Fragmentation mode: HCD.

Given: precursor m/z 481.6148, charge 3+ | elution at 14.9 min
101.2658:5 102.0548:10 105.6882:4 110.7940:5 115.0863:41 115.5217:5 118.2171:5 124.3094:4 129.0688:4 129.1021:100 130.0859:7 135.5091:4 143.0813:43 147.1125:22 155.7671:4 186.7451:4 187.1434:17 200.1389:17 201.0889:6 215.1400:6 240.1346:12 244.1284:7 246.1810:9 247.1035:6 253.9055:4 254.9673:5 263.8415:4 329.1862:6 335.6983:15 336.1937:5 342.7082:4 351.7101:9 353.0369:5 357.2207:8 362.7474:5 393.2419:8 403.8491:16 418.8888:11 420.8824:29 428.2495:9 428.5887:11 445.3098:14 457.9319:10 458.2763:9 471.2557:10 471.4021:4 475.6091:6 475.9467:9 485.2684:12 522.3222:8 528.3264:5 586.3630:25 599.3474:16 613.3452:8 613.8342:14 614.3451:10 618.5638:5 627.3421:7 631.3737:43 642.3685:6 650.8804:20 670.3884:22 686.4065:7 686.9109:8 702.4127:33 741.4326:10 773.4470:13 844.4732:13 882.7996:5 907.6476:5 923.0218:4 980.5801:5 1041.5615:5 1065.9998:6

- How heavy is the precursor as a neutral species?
  1441.823 Da, from (m/z − 1.00728) × 3.

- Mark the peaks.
    147.11 y1
  246.18 y2
  445.31 y4
  631.37 y6
  702.41 y7
  351.71 y7^2
  773.45 y8
  844.47 y9
  522.32 y11^2
  586.36 y12^2
  650.88 y13^2
  686.41 y14^2
  143.08 b2
  471.26 b5
  599.35 b6
  670.39 b7
  335.70 b7^2
  741.43 b8
  129.10 y1-18
  130.09 y1-17
  614.35 y6-17
  342.71 y7-18^2
  642.37 y13-17^2
  115.09 a2
  244.13 a3
  475.61 precursor-18^3
  475.95 precursor-17^3
  200.14 int(KA)
  201.09 int(AE)
  428.25 int(EAKV)
  102.05 imm. E
  686.91 y14^2 13C

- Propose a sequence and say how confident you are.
  * AAEKAKAAAGEAKVK 0.99

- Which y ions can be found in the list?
  y1, y2, y4, y6, y7, y8, y9, y11, y12, y13 and y14.

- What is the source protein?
  Ribosome-binding protein 1 (RRBP1, Q9P2E9), residues 731 to 745.

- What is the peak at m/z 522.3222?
  The peak at m/z 522.3222 comes from y11^2, that is, the last 11 residues (AKAAAGEAKVK), charge 2+.

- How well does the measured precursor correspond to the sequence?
  The error is -1.9 ppm, given a calculated m/z of 481.6157.